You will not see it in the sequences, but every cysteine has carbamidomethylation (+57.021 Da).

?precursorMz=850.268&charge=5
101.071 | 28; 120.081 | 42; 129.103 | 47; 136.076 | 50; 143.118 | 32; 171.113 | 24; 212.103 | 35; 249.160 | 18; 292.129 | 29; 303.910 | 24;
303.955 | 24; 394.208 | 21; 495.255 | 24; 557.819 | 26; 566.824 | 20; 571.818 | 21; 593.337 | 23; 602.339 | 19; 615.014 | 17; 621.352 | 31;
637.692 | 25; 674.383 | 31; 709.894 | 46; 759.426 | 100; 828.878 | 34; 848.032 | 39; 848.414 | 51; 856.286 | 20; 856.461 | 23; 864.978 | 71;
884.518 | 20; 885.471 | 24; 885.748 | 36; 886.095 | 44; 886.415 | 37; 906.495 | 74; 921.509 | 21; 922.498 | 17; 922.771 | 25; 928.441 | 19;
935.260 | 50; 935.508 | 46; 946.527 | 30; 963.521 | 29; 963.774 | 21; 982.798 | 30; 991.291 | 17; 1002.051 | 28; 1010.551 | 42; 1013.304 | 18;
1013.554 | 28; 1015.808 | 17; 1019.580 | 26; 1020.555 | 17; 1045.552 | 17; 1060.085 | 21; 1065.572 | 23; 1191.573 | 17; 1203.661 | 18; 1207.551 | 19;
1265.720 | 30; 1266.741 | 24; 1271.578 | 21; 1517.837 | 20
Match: YLPGHKLPENVVAVPNLSEAVQDADLLVFVIPHQFIHK (confidence 90%)
Modifications: none | Elemental formula: C199H308N50O53 | Calculated monoisotopic mass: 4246.2943 Da | Matched intensity: 41% | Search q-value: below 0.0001 | From protein: Glycerol-3-phosphate dehydrogenase 1-like protein (Gpd1l, Q3ULJ0) | Taxon: Mus musculus | Measured neutral mass: 4246.304 Da | Order not fixed by the main ion series: Y1-V12, P15-N16, S18-A20, D23-V28, F29-V30, P32-K38
Peak assignments: 101.07 immonium Q, 120.08 immonium F, 129.10 y1-H2O, 136.08 immonium Y, 249.16 a2, 674.38 b12++, 709.89 b13++, 759.43 b14++, 856.46 b16-NH3++, 864.98 b16++, 906.50 y7, 921.51 b17++, 946.53 y16++, 1002.05 y17-NH3++, 1010.55 y17++, 1019.58 y8, 1020.56 b19-H2O++, 1060.09 y18++, 1203.66 y21++, 1265.72 y10, 1517.84 b14

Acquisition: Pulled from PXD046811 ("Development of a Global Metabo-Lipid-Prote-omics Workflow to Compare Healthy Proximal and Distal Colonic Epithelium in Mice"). Source species: Mus musculus. Sample conditions: genotype: wild type; health: healthy. Cleavage enzyme: trypsin. Spectra were acquired by HCD fragmentation; the instrument was Q Exactive HF-X.